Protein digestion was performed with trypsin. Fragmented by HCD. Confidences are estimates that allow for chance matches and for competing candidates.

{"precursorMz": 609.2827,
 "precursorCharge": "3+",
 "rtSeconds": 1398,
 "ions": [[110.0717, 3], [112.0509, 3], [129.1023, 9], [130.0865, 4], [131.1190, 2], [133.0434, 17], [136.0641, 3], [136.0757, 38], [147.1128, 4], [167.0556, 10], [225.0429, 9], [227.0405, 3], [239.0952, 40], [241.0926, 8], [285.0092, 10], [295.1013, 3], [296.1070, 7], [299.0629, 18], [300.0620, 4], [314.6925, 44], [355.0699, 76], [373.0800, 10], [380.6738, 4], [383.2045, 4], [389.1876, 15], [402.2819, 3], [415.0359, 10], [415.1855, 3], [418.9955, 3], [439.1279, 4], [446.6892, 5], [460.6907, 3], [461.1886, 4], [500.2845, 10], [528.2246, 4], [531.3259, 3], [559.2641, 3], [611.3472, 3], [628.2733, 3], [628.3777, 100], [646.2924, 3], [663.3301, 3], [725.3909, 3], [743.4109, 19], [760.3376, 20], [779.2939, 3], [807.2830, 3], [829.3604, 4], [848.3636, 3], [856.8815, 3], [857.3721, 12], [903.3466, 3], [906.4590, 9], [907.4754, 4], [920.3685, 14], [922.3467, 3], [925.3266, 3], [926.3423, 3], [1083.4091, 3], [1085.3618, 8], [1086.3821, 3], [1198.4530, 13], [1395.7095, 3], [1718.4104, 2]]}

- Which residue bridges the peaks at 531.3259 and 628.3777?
  The step is 97.0518; proline (P) has residue mass 97.0528 and matches it.

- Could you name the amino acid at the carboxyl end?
  Lysine (K)

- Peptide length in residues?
  Peptide length = 14 residues.

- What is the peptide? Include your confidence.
  IC[+57.0215]RESNC[+57.0215]YDPERVK
P(correct): 0.99
Close rivals: none found

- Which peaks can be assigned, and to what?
  y1-H2O (129.1023), y1-NH3 (130.0865), Imm-C(cam) (133.0434), Imm-Y (136.0757), y1 (147.1128), y5^2 (314.6925), b6^2 (380.6738), int(PER) (383.2045), y3 (402.2819), int(C[+57.0215]YD) (439.1279), b7^2 (460.6907), y4 (531.3259), b4 (559.2641), y5-NH3 (611.3472), y5 (628.3777), b5 (646.2924), y6-H2O (725.3909), y6 (743.4109), b6 (760.3376), y13-NH3^2 (848.3636), y13^2 (856.8815), b7-NH3 (903.3466), y7 (906.4590), b7 (920.3685), b9 (1198.4530)

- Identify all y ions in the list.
  y1, y3, y4, y5, y6, y7 and y13.

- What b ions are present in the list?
  b4, b5, b6, b7 and b9.

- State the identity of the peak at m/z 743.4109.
  At m/z 743.4109 the ion is y6, which denotes the last 6 residues (DPERVK), charge 1+.

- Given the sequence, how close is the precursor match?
  With a calculated m/z of 609.2822, the error comes to +0.9 ppm.